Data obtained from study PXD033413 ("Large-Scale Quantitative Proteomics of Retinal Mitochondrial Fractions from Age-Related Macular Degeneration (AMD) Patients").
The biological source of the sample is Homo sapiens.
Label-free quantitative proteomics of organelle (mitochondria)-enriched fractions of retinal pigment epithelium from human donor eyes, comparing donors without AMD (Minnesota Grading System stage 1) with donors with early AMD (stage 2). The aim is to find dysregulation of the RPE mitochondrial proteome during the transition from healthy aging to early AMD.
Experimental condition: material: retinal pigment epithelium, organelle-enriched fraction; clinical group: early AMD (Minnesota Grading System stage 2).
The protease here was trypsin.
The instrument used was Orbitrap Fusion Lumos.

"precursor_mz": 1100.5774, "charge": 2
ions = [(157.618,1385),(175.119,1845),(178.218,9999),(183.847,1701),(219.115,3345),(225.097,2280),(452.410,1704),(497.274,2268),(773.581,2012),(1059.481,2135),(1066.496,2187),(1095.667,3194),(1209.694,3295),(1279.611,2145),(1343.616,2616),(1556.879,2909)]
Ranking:
  SHQQYTFVNPSVLSLNPIR: 0.90
Mass error: -1.5 ppm
From protein: Plexin-A2 (PLXNA2, O75051)
Location: 945-963
Protein's organism: Homo sapiens
Measured neutral mass: 2199.140 Da
Stretches of unproven order: S1-H2, Q3-Y5, T6-V8, P10-I18
Identified fragments: y1 = 175.12; b2 = 225.10; y10 = 1095.67; y11 = 1209.69; y14 = 1556.88